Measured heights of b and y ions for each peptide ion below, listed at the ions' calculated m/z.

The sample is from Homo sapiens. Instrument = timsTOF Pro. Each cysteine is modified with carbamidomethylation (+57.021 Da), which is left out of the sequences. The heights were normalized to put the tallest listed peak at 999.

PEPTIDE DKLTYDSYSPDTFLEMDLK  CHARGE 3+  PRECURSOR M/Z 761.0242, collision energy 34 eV
375.224 459 y3
506.264 647 y4
604.797 688 y10 2+
621.324 500 b5
635.307 459 y5
648.313 999 y11 2+
736.351 532 b6
748.391 508 y6
823.383 352 b7
895.459 172 y7
986.447 352 b8
996.507 450 y8
1067.980 279 b18 2+
1073.479 352 b9
1111.534 598 y9
1208.587 328 y10
1285.558 188 b11
1295.619 172 y11

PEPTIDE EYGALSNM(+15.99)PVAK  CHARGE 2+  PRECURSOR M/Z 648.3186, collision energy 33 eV
350.135 513 b3
414.271 637 y4
421.172 578 b4
561.307 524 y5
675.349 999 y6
762.381 410 y7
875.466 356 y8
946.503 162 y9
1003.524 502 y10
1149.525 232 b11

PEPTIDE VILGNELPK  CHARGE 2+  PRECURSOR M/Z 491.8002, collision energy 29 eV
213.160 163 b2
244.166 131 y2
357.250 170 y3
383.265 127 b4
486.292 140 y4
600.335 183 y5
626.351 143 b6
657.357 320 y6
770.441 999 y7
883.525 86 y8

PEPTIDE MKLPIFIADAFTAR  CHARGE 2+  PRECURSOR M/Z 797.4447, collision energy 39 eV
260.143 406 b2
373.227 838 b3
494.272 677 y4
565.309 686 y5
583.364 999 b5
680.336 491 y6
730.432 313 b6
751.373 863 y7
864.457 508 y8
1011.526 93 y9
1029.580 821 b9
1124.610 728 y10
1221.663 889 y11
1334.747 423 y12

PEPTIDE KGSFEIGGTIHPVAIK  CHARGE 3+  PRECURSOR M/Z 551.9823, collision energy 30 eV
420.224 233 b4
430.302 265 y4
496.798 287 y10 2+
527.355 352 y5
549.267 330 b5
553.340 450 y11 2+
564.296 592 b11 2+
662.351 436 b6
662.356 440 b13 2+
664.414 454 y6
697.875 999 b14 2+
719.372 345 b7
776.394 258 b8
777.498 352 y7
877.441 138 b9
935.567 229 y9
990.525 189 b10
992.589 341 y10
1127.584 222 b11
1234.715 182 y12

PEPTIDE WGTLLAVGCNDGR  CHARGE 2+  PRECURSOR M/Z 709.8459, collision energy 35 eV
458.240 862 b4
642.361 999 b6
678.262 376 y6
741.429 444 b7
777.331 282 y7
848.368 470 y8
961.452 623 y9
1074.536 487 y10
1232.605 709 y12

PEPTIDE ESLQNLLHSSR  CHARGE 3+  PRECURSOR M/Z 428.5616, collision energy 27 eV
262.151 413 y2
349.183 460 y3
356.709 999 y6 2+
486.242 546 y4
599.326 253 y5
712.410 446 y6
826.453 380 y7
954.512 579 y8

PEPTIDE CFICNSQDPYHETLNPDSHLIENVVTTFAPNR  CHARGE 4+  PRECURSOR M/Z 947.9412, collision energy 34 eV
457.252 554 y4
705.368 518 y6
806.416 999 y7
905.484 891 y8
1247.638 241 y11

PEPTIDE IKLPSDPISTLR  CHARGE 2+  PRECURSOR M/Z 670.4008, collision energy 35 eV
242.186 213 b2
288.203 104 y2
355.270 216 b3
389.251 60 y3
476.283 97 y4
589.367 226 y5
654.382 107 b6
686.420 873 y6
751.435 71 b7
801.446 151 y7
864.519 78 b8
888.479 159 y8
985.531 999 y9
1098.615 420 y10
1165.683 65 b11
1226.710 36 y11

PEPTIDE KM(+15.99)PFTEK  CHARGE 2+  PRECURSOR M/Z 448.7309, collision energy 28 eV
377.203 777 y3
520.259 153 b4
524.271 999 y4
621.307 513 b5
621.324 597 y5
750.349 333 b6
768.360 132 y6

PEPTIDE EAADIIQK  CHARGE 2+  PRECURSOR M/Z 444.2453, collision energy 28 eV
275.171 991 y2
388.255 999 y3
501.340 580 y4
616.366 435 y5
687.404 669 y6
758.441 169 y7